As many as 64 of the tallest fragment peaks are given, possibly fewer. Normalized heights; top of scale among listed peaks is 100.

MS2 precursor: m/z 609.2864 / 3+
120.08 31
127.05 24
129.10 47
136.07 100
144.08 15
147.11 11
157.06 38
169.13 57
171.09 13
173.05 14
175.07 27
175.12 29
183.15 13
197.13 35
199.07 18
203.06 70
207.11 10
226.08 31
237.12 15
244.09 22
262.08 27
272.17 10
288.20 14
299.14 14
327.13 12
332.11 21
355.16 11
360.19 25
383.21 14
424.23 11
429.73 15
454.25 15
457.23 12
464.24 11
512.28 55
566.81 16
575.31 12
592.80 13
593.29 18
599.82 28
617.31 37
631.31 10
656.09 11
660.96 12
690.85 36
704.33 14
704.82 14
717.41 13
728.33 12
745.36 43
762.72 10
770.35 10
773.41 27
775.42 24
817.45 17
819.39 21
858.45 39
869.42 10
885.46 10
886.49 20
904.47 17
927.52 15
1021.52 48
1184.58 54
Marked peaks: 136.07 = Y immonium; 175.07 = a2; 175.12 = y1; 203.06 = b2; 332.11 = b3; 360.19 = PVY internal; 383.21 = y3; 429.73 = y7²⁺; 454.25 = y4; 592.80 = y9²⁺; 593.29 = y9²⁺ 13C; 617.31 = y5; 690.85 = y11²⁺; 858.45 = y7; 1021.52 = y8; 1184.58 = y9
Best candidate: SDENPVYYIQYAHAR (prob. 99%)
Modified residues: none | Monoisotopic mass: 1824.8431 Da | Precursor error: -3.1 ppm | Bonds covered: 10 of 14 | Precursor neutral mass: 1824.837 Da | Order not fixed by the main ion series: S1-D2, P5-V6, I9-Q10, H13-A14

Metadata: Peptides were produced with trypsin as the protease. Data were collected with HCD fragmentation on Orbitrap Exploris 480.